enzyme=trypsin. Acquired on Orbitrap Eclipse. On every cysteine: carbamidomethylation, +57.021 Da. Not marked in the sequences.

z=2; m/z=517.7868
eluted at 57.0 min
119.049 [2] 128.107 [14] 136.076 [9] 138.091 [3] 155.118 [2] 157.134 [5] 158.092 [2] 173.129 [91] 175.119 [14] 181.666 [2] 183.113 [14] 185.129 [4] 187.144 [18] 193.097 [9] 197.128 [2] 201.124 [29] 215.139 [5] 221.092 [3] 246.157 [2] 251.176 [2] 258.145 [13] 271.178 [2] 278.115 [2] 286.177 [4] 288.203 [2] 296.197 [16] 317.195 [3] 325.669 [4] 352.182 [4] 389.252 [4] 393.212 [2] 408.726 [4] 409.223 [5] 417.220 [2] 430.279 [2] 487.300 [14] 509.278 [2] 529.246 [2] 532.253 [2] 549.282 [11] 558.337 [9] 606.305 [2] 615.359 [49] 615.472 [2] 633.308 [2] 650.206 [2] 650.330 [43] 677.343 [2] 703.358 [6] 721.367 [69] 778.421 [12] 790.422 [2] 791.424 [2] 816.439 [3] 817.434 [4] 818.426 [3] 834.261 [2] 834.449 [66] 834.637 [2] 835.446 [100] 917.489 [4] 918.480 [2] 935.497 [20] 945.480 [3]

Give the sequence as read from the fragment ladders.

Precursor m/z 517.7868, charge 2+, neutral mass 1033.559 Da.

Beginning at water plus a proton (19.018), read the y ions from the C-terminus:
y1 175.119: +156.101 = R
y2 288.203: +113.084 = L/I
y3 389.252: +101.049 = T
y4 549.282: +160.030 = C(+57.02)
y5 650.330: +101.048 = T
y6 721.367: +71.037 = A
y7 834.449: +113.082 = L/I
y8 935.497: +101.048 = T
Taking the last y ion from MH+ leaves 99.07 = V

Peptide match VTLATCTLR; calc. mass 1033.559 Da. The mass differences alone cannot distinguish L from I.

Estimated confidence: 0.99
What each peak is: 175.119 y(1) +R | 288.203 y(2) +L | 389.252 y(3) +T | 549.282 y(4) +C | 650.330 y(5) +T | 325.669 y(5)(2+) | 721.367 y(6) +A | 834.449 y(7) +L | 935.497 y(8) +T | 201.124 b(2) +VT | 158.092 y(1)-NH3 | 271.178 y(2)-NH3 | 532.253 y(4)-NH3 | 633.308 y(5)-NH3 | 703.358 y(6)-H2O | 352.182 y(6)-H2O(2+) | 816.439 y(7)-H2O | 408.726 y(7)-H2O(2+) | 917.489 y(8)-H2O | 918.480 y(8)-NH3 | 183.113 b(2)-H2O | 296.197 b(3)-H2O | 173.129 a(2) | 509.278 parent-NH3(2+) | 157.134 LA-CO internal | 185.129 LA internal | 187.144 TL-CO internal | 197.128 TL-H2O internal | 215.139 TL internal | 286.177 TLA internal
Apparently also in the isolation window: SLGYGAGLAAR, 2+, precursor 518.28. Ions: 246.157 y(2) | 258.145 b(3) | 317.195 y(3) | 430.279 y(4) | 487.300 y(5) | 558.337 y(6) | 615.359 y(7) | 778.421 y(8) | 835.446 y(9)